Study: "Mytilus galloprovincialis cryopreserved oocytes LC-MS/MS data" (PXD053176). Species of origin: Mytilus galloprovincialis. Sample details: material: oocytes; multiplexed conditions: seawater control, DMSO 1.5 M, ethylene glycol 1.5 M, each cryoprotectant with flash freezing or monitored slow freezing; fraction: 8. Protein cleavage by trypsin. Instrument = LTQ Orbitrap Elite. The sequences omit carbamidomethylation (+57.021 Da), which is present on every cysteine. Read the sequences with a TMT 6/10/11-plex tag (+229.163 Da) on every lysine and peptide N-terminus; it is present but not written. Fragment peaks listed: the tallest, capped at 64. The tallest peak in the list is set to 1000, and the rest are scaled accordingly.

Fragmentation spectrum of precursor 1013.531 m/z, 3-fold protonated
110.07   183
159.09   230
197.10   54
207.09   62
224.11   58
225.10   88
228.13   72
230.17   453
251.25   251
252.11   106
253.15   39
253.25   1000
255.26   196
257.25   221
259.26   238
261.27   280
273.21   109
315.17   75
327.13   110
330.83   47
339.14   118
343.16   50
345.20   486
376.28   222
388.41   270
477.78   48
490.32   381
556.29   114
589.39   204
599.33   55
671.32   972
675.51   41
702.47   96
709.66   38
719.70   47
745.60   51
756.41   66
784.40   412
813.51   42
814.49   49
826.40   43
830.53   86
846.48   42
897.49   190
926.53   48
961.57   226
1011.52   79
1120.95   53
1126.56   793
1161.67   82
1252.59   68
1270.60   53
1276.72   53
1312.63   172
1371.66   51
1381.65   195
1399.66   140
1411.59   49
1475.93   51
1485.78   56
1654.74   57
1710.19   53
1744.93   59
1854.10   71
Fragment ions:
110.07,immonium H
159.09,immonium W
197.10,internal-SH-CO
207.09,internal-SH-H2O
224.11,internal-HN-CO
225.10,internal-SH
228.13,internal-LN
230.17,tag ion
252.11,internal-HN
315.17,internal-INS
327.13,internal-PND
339.14,internal-SHN
343.16,internal-NDI
345.20,b1
376.28,y1
490.32,y2
556.29,b3
589.39,y3
671.32,b4
702.47,y4
756.41,a5
784.40,b5
813.51,y5-NH3
830.53,y5
897.49,b6
961.57,y6
1011.52,b7
1126.56,b8
1161.67,y8
1312.63,b9
1381.65,b10-H2O
1399.66,b10
Suggested sequence: DPNDILNDWSHNINSLMQLVNK
Certainty: 0.99
PTMs: only the fixed ones; Explained intensity: 64%; Backbone bonds with an ion: 16 of 21; Taxon: Mytilus galloprovincialis